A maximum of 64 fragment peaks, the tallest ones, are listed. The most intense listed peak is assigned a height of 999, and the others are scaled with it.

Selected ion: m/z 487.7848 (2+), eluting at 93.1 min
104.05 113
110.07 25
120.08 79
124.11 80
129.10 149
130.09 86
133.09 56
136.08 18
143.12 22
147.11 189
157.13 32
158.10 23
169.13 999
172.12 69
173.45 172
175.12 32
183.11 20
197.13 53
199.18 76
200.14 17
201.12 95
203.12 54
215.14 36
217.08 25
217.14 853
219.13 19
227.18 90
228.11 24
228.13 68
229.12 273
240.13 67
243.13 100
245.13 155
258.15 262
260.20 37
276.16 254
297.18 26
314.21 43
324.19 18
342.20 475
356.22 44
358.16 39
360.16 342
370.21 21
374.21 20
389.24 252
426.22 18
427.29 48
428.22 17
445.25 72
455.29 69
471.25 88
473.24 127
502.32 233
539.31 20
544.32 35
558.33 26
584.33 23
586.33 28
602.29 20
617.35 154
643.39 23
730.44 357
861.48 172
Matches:
- IMLDLLEK, probability 90%
Formula: C44H79N9O13S | Intensity explained: 69% | Bonds covered: 7 of 7
Explained peaks:
ion	m/z
imm M	104.05
y1-H2O	129.10
y1-NH3	130.09
y1	147.11
int LL-CO	199.18
int LD-CO	201.12
int LE-CO	215.14
a2	217.14
int LL	227.18
int LD	229.12
int LE	243.13
b2	245.13
y2-H2O	258.15
y2	276.16
int LDL	342.20
int LLE	356.22
int MLD	360.16
y3	389.24
a4	445.25
int LDLL	455.29
int DLLE	471.25
b4	473.24
y4	502.32
a5	558.33
b5	586.33
y5	617.35
y6	730.44
y7	861.48

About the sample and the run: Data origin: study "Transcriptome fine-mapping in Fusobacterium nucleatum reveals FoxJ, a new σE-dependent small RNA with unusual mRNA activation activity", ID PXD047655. Biological source: Fusobacterium nucleatum subsp. nucleatum ATCC 23726. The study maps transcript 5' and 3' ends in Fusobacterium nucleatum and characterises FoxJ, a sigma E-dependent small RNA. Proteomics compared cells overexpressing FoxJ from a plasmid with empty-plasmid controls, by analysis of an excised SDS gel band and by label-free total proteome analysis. The digesting enzyme was trypsin. Measured on Orbitrap Fusion (HCD).